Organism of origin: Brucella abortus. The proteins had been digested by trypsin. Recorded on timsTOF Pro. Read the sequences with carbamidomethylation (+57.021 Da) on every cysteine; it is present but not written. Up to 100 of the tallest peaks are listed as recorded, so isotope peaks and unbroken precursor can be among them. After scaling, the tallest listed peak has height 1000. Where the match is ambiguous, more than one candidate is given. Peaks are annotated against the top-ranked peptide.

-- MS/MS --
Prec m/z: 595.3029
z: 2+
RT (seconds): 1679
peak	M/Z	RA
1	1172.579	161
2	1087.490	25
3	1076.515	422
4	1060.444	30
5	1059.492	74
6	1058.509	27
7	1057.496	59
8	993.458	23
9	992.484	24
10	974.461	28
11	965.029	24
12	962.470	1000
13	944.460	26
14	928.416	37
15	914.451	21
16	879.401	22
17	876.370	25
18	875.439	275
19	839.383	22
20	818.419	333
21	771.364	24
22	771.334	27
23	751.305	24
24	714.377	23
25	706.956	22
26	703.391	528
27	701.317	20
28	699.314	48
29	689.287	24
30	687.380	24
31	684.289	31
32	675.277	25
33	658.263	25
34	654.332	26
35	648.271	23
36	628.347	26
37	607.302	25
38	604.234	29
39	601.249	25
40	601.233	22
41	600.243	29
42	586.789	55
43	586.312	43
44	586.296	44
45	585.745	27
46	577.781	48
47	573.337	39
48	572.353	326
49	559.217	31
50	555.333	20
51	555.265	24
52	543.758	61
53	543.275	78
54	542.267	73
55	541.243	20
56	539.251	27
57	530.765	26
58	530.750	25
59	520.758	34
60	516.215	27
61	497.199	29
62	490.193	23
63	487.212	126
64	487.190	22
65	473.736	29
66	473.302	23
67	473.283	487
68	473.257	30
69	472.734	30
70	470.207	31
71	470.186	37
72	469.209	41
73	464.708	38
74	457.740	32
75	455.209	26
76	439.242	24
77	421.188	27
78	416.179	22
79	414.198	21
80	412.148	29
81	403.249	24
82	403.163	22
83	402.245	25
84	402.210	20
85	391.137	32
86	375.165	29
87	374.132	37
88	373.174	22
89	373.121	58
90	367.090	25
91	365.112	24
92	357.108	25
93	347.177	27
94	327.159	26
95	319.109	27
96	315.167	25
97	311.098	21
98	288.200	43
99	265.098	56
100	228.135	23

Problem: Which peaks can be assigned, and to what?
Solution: 228.135 = b2, 288.200 = y2, 315.167 = b3, 374.132 = internal NSGD, 402.245 = y3, 403.163 = internal GDMV, 470.186 = b5-NH3, 472.734 = y9-H2O++, 473.283 = y4, 487.212 = b5, 572.353 = y5, 586.296 = precursor-H2O++, 586.789 = precursor-NH3++, 600.243 = b6-H2O, 601.233 = b6-NH3, 699.314 = b7-H2O, 703.391 = y6, 771.334 = b8-NH3, 818.419 = y7, 875.439 = y8, 944.460 = y9-H2O, 962.470 = y9, 1059.492 = y10-NH3, 1076.515 = y10

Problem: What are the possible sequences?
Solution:
1) LNSGDMVANLR (99%)

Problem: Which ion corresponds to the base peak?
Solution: Peak at m/z 962.470, assigned y9: the last 9 residues (SGDMVANLR), charge 1+.